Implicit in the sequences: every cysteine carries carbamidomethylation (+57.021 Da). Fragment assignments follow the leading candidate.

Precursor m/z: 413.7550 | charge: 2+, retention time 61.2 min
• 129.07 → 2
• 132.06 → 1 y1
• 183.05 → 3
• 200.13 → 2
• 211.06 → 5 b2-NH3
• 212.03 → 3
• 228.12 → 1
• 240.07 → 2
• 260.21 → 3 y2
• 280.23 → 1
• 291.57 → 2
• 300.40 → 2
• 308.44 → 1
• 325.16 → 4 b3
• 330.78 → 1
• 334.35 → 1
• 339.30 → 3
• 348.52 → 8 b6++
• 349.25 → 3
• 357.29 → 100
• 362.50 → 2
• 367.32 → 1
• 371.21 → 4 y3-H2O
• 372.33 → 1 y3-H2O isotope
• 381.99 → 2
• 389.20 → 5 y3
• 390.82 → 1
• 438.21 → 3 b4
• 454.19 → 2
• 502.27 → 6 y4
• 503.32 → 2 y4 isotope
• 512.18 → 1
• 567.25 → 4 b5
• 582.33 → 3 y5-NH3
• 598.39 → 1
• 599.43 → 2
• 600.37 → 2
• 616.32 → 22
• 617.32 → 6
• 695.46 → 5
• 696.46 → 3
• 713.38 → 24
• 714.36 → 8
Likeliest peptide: NIPLEKI (0.95)
Modifications: none | Theoretical neutral mass: 825.4960 Da | Mass error: -0.7 ppm | Share of listed intensity explained: 19% | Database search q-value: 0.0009 | Neutral mass: 825.495 Da

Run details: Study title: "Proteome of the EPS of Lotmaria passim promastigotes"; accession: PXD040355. Conditions of this sample: organism: Lotmaria passim; material: extracellular polymeric substances with extracellular vesicles from promastigotes; time: late-log phase; extract: 100,000 x g ultracentrifugation pellet, in-gel trypsin digest. The digest was prepared with trypsin. Precursors were fragmented using CID; instrument: LTQ Orbitrap Velos. Low-resolution MS/MS; allow 0.5 m/z on fragment masses.